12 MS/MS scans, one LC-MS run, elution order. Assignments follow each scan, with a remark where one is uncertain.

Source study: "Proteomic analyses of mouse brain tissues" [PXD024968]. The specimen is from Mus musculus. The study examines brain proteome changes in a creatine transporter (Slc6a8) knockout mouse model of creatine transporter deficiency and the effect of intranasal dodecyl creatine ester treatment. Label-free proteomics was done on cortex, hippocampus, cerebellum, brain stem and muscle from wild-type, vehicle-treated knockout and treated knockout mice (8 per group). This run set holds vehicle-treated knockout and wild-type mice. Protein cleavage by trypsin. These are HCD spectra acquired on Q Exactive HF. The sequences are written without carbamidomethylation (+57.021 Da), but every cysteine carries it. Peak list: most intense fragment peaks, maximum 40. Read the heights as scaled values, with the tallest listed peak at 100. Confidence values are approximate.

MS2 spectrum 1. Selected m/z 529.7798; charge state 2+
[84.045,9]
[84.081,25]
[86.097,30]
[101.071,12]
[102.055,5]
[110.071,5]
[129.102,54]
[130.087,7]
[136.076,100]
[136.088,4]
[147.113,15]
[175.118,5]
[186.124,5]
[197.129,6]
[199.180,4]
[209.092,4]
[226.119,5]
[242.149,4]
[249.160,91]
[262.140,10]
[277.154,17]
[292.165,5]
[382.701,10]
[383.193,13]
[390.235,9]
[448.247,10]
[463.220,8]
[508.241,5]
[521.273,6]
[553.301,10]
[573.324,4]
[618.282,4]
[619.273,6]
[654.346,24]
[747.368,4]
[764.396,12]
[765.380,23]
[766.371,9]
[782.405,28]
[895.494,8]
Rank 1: YLQTYKDK
Match confidence: near certain, 99%
Matched peaks: 147.113: y1, 262.140: y2, 390.235: y3, 553.301: y4, 654.346: y5, 782.405: y6, 895.494: y7, 448.247: y7++, 277.154: b2, 129.102: y1-H2O, 130.087: y1-NH3, 764.396: y6-H2O, 765.380: y6-NH3, 382.701: y6-H2O++, 383.193: y6-NH3++, 249.160: a2, 242.149: int. LQ, 292.165: int. YK, 508.241: int. TYKD, 521.273: int. QTYK, 84.045: immonium Q-NH3, 84.081: immonium K-NH3, 86.097: immonium L/I, 101.071: immonium Q, 136.076: immonium Y

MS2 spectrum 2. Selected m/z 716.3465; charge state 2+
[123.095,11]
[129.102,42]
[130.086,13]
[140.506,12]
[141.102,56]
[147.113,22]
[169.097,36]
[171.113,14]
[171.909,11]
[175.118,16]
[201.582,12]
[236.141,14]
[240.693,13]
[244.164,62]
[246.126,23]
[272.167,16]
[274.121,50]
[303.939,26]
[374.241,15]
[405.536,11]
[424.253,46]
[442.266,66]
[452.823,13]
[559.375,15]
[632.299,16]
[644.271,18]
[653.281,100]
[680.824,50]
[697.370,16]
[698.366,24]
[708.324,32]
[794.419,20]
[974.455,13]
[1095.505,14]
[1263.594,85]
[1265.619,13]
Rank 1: APPAGEDTRQFDK
Match confidence: very likely, 90%
Matched peaks: 147.113: y1, 794.419: y6, 1095.505: y9, 1263.594: y11, 632.299: y11++, 680.824: y12++, 169.097: b2, 129.102: y1-H2O, 130.086: y1-NH3, 141.102: a2

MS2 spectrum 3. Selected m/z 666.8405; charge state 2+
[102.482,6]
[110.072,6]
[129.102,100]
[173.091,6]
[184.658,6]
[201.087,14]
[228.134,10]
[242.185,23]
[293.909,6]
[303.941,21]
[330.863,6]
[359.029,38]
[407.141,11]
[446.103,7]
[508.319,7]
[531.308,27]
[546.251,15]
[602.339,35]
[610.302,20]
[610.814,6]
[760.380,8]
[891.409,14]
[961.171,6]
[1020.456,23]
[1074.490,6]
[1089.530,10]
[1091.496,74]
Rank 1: LKAEMNDMRPK
Match confidence: near certain, 99%
Matched peaks: 531.308: y4, 760.380: y6, 891.409: y7, 1020.456: y8, 1091.496: y9, 546.251: y9++, 610.302: y10++, 242.185: b2, 1089.530: b9, 129.102: y1-H2O, 173.091: int. AE-CO, 201.087: int. AE

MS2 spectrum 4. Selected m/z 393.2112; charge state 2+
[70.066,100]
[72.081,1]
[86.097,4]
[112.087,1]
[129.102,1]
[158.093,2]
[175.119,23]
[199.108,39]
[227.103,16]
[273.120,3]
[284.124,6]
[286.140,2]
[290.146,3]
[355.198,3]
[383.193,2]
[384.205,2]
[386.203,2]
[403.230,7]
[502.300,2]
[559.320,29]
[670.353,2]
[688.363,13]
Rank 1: IGDPLDR
Match confidence: toss-up, 55%
Matched peaks: 175.119: y1, 290.146: y2, 403.230: y3, 286.140: b3, 383.193: b4, 158.093: y1-NH3, 273.120: y2-NH3, 386.203: y3-NH3, 355.198: a4, 384.205: precursor-H2O++, 70.066: immonium P, 86.097: immonium L/I, 112.087: immonium R-NH3

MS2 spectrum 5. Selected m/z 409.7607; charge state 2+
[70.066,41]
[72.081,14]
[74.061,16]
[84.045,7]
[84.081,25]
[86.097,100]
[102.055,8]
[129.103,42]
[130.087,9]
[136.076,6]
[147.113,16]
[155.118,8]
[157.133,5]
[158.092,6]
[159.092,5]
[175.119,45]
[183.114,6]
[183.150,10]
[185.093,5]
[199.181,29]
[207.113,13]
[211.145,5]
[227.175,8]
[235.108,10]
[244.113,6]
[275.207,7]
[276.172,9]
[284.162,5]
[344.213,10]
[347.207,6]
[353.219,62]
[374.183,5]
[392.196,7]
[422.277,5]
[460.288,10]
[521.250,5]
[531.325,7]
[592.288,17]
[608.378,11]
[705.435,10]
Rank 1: LPSVFKK
Match confidence: near certain, 98%
Matched peaks: 147.113: y1, 275.207: y2, 422.277: y3, 608.378: y5, 705.435: y6, 353.219: y6++, 211.145: b2, 129.103: y1-H2O, 130.087: y1-NH3, 344.213: y6-H2O++, 183.150: a2, 185.093: int. PS, 276.172: int. FK, 284.162: int. PSV, 70.066: immonium P, 72.081: immonium V, 84.081: immonium K-NH3, 86.097: immonium L/I

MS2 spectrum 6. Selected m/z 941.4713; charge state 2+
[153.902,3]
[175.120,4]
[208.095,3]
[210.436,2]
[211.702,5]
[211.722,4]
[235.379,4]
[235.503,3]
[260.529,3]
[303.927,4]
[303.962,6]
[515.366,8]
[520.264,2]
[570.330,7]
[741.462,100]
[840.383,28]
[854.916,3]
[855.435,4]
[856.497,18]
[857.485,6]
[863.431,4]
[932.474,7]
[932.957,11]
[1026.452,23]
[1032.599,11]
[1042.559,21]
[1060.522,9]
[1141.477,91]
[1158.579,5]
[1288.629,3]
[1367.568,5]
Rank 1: GVPGREEDADDPEKIVR
Match confidence: very likely, 90%
Matched peaks: 175.120: y1, 515.366: y4, 741.462: y6, 856.497: y7, 1042.559: y9, 863.431: y15++, 840.383: b8, 1026.452: b10, 1141.477: b11, 1367.568: b13, 854.916: y15-NH3++, 932.474: precursor-H2O++, 932.957: precursor-NH3++

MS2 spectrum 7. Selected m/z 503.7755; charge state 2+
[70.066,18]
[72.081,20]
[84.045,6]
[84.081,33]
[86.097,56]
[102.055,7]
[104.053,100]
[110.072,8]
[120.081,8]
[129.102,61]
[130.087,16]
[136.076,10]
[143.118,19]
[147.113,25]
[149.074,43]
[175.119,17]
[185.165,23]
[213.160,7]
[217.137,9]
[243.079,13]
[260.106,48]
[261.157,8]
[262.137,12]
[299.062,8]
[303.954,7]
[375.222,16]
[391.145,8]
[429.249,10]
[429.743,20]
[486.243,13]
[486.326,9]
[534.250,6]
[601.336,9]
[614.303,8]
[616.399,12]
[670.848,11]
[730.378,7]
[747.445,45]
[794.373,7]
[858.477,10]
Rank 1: MQMLKLDK
Match confidence: near certain, 99%
Matched peaks: 147.113: y1, 262.137: y2, 375.222: y3, 616.399: y5, 747.445: y6, 260.106: b2, 391.145: b3, 129.102: y1-H2O, 130.087: y1-NH3, 858.477: y7-NH3, 429.249: y7-H2O++, 429.743: y7-NH3++, 243.079: b2-NH3, 614.303: b5-H2O, 84.045: immonium Q-NH3, 84.081: immonium K-NH3, 86.097: immonium L/I, 104.053: immonium M

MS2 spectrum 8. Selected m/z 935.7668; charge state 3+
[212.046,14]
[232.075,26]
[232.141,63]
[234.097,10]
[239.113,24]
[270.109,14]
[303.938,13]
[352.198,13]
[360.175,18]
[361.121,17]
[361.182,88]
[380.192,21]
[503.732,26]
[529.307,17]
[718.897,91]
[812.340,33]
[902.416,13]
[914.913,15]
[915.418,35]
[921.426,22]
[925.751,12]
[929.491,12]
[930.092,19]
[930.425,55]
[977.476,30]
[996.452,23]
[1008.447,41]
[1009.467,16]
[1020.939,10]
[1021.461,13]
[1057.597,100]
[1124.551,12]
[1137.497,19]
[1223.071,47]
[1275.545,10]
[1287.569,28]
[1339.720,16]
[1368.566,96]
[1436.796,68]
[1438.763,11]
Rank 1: THIEQRPDCSSFVIESAERSDEGR
Match confidence: very likely, 90%
Matched peaks: 232.141: y2, 361.182: y3, 360.175: y6++, 503.732: y9++, 914.913: y16++, 1020.939: y18++, 239.113: b2, 352.198: b3, 977.476: b8, 1137.497: b9, 1223.071: b21++, 1287.569: b22++, 930.092: precursor-NH3+++, 380.192: int. HIE, 930.425: precursor-NH3+++ 13C

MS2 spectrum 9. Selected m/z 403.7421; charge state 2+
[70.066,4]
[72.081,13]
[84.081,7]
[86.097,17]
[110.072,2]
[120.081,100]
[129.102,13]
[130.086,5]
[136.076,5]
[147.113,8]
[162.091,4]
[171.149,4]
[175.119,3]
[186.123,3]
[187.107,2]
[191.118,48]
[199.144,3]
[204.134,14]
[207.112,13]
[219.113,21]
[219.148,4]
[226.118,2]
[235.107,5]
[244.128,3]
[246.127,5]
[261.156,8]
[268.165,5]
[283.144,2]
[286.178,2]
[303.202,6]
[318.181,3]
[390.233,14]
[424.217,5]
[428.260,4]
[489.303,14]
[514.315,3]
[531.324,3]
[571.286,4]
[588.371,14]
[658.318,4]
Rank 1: AFVVSVGK
Match confidence: near certain, 99%
Matched peaks: 147.113: y1, 204.134: y2, 303.202: y3, 390.233: y4, 489.303: y5, 588.371: y6, 219.113: b2, 318.181: b3, 129.102: y1-H2O, 130.086: y1-NH3, 186.123: y2-H2O, 187.107: y2-NH3, 286.178: y3-NH3, 191.118: a2, 171.149: int. VV-CO, 199.144: int. VV, 226.118: int. SVG-H2O, 244.128: int. SVG, 72.081: immonium V, 84.081: immonium K-NH3, 120.081: immonium F

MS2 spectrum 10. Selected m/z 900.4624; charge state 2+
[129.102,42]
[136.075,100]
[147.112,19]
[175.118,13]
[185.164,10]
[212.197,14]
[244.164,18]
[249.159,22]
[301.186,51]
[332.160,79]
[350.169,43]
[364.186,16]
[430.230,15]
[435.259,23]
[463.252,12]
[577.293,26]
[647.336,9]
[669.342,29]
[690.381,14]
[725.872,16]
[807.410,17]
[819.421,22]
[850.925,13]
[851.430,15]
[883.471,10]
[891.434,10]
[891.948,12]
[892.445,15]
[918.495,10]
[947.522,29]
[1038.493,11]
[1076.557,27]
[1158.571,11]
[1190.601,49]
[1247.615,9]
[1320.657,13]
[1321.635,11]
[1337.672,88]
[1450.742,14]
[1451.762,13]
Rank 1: VSYIFNEKEIFEGPK
Match confidence: near certain, 99%
Matched peaks: 147.112: y1, 244.164: y2, 301.186: y3, 430.230: y4, 577.293: y5, 690.381: y6, 819.421: y7, 947.522: y8, 1076.557: y9, 1190.601: y10, 1337.672: y11, 669.342: y11++, 1450.742: y12, 725.872: y12++, 807.410: y13++, 850.925: y14++, 350.169: b3, 463.252: b4, 129.102: y1-H2O, 1320.657: y11-NH3, 332.160: b3-H2O, 435.259: a4, 891.948: precursor-NH3++, 364.186: int. SYI, 136.075: immonium Y, 851.430: y14++ 13C, 892.445: precursor-NH3++ 13C

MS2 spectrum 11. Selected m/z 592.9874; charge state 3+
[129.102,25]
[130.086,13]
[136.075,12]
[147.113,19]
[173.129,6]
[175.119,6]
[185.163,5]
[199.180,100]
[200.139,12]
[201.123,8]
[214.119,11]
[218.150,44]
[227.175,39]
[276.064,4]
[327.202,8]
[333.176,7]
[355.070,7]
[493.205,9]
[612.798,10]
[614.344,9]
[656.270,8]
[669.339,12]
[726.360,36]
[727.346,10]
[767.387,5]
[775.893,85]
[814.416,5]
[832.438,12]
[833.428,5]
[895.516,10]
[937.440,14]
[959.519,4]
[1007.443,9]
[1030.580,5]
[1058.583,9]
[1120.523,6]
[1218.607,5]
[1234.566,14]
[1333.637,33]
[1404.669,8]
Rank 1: LIVNLMRPLAYCDAK
Match confidence: near certain, 99%
Matched peaks: 147.113: y1, 218.150: y2, 333.176: y3, 493.205: y4, 656.270: y5, 937.440: y8, 612.798: y10++, 669.339: y11++, 726.360: y12++, 775.893: y13++, 832.438: y14++, 227.175: b2, 129.102: y1-H2O, 130.086: y1-NH3, 200.139: y2-H2O, 201.123: y2-NH3, 767.387: y13-NH3++, 199.180: a2, 214.119: int. VN, 276.064: int. CD, 327.202: int. IVN, 136.075: immonium Y

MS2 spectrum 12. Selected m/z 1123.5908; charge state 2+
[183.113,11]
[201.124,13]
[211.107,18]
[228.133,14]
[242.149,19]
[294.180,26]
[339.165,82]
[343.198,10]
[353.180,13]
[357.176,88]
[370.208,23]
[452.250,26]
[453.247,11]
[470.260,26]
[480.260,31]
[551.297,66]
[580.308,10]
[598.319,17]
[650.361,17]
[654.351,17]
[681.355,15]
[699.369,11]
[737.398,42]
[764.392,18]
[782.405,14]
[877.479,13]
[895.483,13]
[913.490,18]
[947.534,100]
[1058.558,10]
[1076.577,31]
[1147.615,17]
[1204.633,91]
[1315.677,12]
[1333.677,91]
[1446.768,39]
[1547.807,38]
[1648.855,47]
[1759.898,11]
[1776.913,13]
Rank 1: EVQLQTTIEGAEPISVAWFK
Match confidence: near certain, 99%
Matched peaks: 294.180: y2, 480.260: y3, 551.297: y4, 650.361: y5, 737.398: y6, 947.534: y8, 1076.577: y9, 1147.615: y10, 1204.633: y11, 1333.677: y12, 1446.768: y13, 1547.807: y14, 1648.855: y15, 1776.913: y16, 357.176: b3, 470.260: b4, 598.319: b5, 699.369: b6, 913.490: b8, 1058.558: y9-H2O, 1315.677: y12-H2O, 1759.898: y16-NH3, 211.107: b2-H2O, 339.165: b3-H2O, 452.250: b4-H2O, 580.308: b5-H2O, 681.355: b6-H2O, 782.405: b7-H2O, 895.483: b8-H2O, 201.124: a2, 228.133: int. VQ, 242.149: int. QL, 343.198: int. LQT, 370.208: int. QLQ